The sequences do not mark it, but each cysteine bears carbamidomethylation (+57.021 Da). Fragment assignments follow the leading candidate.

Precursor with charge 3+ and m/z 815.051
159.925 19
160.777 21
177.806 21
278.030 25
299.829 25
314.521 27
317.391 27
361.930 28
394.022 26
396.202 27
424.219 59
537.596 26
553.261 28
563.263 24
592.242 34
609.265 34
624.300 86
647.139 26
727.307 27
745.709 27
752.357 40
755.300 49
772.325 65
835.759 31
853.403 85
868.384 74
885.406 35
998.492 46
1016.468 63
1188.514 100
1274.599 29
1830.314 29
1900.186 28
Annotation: {"424.219": "y4", "553.261": "y5 +E", "624.300": "y6 +A", "752.357": "y7 +Q", "853.403": "y8 +T", "1016.468": "y9 +Y", "1188.514": "y11 +GD", "609.265": "b5", "772.325": "b6 +Y", "885.406": "b7 +L", "998.492": "b8 +I", "592.242": "b5-17", "755.300": "b6-17", "868.384": "b7-17", "563.263": "b10-17^2"}
Peptide call: QDDLHYLISGLGDYTQAEGGYK
Chance of being right: 0.99
Next best: none found
Modifications: none | Theoretical neutral mass: 2442.1339 Da | Explained intensity: 64% | Bonds covered: 11 of 21 | From protein: Uncharacterized protein (Fjoh_3246, A5FEV3)

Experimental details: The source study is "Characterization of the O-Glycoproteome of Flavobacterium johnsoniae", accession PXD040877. The sample originates from Flavobacterium johnsoniae UW101. The sample: strain: UW101; extract: SDS-PAGE gel bands, trypsin digest. Proteolytic enzyme: trypsin. The instrument in this experiment was Orbitrap Fusion Lumos.